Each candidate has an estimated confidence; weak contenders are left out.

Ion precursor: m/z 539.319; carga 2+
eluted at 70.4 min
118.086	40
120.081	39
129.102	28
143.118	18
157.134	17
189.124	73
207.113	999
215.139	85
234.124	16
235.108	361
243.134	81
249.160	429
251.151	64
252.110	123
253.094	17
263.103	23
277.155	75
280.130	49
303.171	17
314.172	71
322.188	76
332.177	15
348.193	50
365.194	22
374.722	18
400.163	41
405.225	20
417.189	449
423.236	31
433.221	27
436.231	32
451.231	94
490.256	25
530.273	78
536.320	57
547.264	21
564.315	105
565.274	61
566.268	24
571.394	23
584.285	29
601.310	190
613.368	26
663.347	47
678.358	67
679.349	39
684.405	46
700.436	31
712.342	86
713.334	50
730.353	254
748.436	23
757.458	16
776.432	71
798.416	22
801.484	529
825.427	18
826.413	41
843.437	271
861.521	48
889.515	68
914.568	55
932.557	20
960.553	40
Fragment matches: 118.086 y1, 189.124 y2, 571.394 y5, 700.436 y6, 801.484 y7, 914.568 y8, 277.155 b2, 663.347 b5, 332.177 b5++, 776.432 b6, 889.515 b7, 960.553 b8, 249.160 a2, 748.436 a6, 861.521 a7, 932.557 a8
Proposed sequence: YITERIIAV (secure)
Calculated mass: 1076.6230 Da | Matched intensity: 27% | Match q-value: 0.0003 | Organism: Homo sapiens | Measured neutral mass: 1076.623 Da
Probable co-eluting peptide: AYLEAIHNF [z=2] - 235.108 b2, 280.130 y2, 348.193 b3, 417.189 y3, 530.273 y4, 601.310 y5, 730.353 y6, 798.416 b7, 843.437 y7

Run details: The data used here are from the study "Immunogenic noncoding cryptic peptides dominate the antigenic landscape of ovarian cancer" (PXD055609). The sample was sourced from Homo sapiens. Sample conditions: clinical group: metastatic ovarian cancer; extract: HLA class I immunopeptidome. Take into account that no protease digestion was applied to these peptides. Fragmentation was carried out by HCD, with Orbitrap Eclipse as the instrument.